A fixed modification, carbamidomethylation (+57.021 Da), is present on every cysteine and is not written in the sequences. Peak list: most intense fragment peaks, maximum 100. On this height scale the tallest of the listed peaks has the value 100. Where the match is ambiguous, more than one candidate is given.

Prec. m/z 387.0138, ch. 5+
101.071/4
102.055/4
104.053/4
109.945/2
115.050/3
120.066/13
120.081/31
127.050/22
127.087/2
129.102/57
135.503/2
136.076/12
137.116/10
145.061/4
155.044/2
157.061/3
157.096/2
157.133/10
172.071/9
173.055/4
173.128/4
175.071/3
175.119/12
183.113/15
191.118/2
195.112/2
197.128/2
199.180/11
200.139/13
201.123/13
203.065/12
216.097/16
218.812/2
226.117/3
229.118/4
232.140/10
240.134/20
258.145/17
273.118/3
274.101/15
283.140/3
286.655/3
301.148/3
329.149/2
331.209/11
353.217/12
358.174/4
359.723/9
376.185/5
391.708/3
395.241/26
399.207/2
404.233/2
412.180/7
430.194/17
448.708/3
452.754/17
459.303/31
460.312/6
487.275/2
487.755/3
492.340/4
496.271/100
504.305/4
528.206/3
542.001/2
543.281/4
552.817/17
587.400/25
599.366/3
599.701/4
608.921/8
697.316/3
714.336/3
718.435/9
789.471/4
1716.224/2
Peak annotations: 175.119: y1 +R; 232.140: y2 +G; 331.209: y3 +V; 459.303: y4 +K; 587.400: y5 +K; 718.435: y6 +M; 359.723: y6(2+); 789.471: y7 +A; 395.241: y7(2+); 452.754: y8(2+) +D; 496.271: y9(2+) +S; 552.817: y10(2+) +I; 173.055: b2 +GD; 301.148: b3 +K; 430.194: b4 +E; 543.281: b5 +I; 714.336: b7 +GN; 487.755: y9-NH3(2+); 155.044: b2-H2O; 283.140: b3-H2O; 412.180: b4-H2O; 697.316: b7-NH3; 145.061: a2; 129.102: internal-VG-CO; 157.096: internal-VG; 172.071: internal-GN; 173.128: internal-IS-CO; 175.071: internal-SD-CO; 183.113: internal-IS-H2O; 201.123: internal-IS; 203.065: internal-SD; 240.134: internal-KE-H2O; 258.145: internal-KE; 274.101: internal-SDA; 102.055: Imm-E; 104.053: Imm-M
Potential peptides:
1. GDKEIGNIISDAMKKVGR | 99%
Intensity explained: 67% | Protein match: 60 kDa heat shock protein, mitochondrial (HSPD1, P10809) | Residues: 178-195 | Species: Homo sapiens | Measured neutral mass: 1930.033 Da | Order not shown by the fragments: G1-D2, G6-N7

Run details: Taxonomy: Homo sapiens. The sample: strain: MCF-7; material: cell lysate; method: SILAC, Q Exactive; silac pair: MCF-7 vs MCF-7 control. Fragmentation type: HCD.